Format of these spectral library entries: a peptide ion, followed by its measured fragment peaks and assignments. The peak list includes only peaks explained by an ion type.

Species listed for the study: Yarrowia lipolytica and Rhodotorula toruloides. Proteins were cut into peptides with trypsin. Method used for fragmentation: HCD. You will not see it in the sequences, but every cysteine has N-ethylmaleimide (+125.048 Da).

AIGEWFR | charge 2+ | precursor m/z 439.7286
120.080 : 3 = Imm-F
157.133 : 73 = a2
158.092 : 1 = y1-NH3
159.091 : 7 = Imm-W
171.112 : 1 = internal IG
175.118 : 6 = y1
185.128 : 10 = b2
187.070 : 1 = internal GE
242.149 : 2 = b3
305.160 : 4 = y2-NH3
322.186 : 3 = y2
373.150 : 2 = internal GEW
404.210 : 1 = y6++
491.240 : 2 = y3-NH3
508.266 : 13 = y3
637.309 : 4 = y4
676.321 : 1 = y5-H2O
677.306 : 2 = y5-NH3
694.330 : 100 = y5
807.415 : 2 = y6
Confidence: almost certain

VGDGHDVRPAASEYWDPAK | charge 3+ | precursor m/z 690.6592
129.102 : 12 = a2
130.086 : 7 = y1-NH3
136.075 : 12 = Imm-Y
141.102 : 4 = internal PA-CO
147.112 : 19 = y1
157.097 : 5 = b2
159.091 : 5 = Imm-W
169.097 : 4 = internal PA
218.149 : 6 = y2
297.191 : 4 = y3-H2O
315.202 : 79 = y3
418.706 : 4 = b8++
430.231 : 6 = y4
466.203 : 6 = b5
581.227 : 7 = b6
600.288 : 25 = y16+++
638.630 : 67 = y17+++
646.305 : 11 = b13++
657.637 : 87 = y18+++
680.301 : 4 = b7
684.656 : 23 = parent-H2O+++
695.842 : 6 = y12++
727.835 : 15 = b14++
745.373 : 34 = y13++
779.369 : 5 = y6
802.890 : 20 = y14++
820.875 : 6 = b15++
836.398 : 4 = b8
869.381 : 13 = b16-H2O++
871.417 : 14 = y15++
878.387 : 100 = b16++
899.926 : 16 = y16++
908.408 : 4 = y7
926.913 : 3 = b17++
948.431 : 5 = y17-H2O++
957.441 : 33 = y17++
962.432 : 6 = b18++
985.950 : 44 = y18++
Confidence: almost certain

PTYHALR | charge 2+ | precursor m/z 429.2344
110.071 : 15 = Imm-H
136.075 : 19 = Imm-Y
171.112 : 30 = a2
175.118 : 27 = y1
181.097 : 13 = b2-H2O
199.107 : 28 = b2
248.652 : 20 = y4++
330.184 : 23 = y5++
344.159 : 8 = b3-H2O
359.239 : 30 = y3
380.708 : 23 = y6++
420.229 : 10 = parent-H2O++
496.298 : 52 = y4
659.362 : 100 = y5
665.337 : 8 = b6-H2O
760.409 : 83 = y6
Confidence: almost certain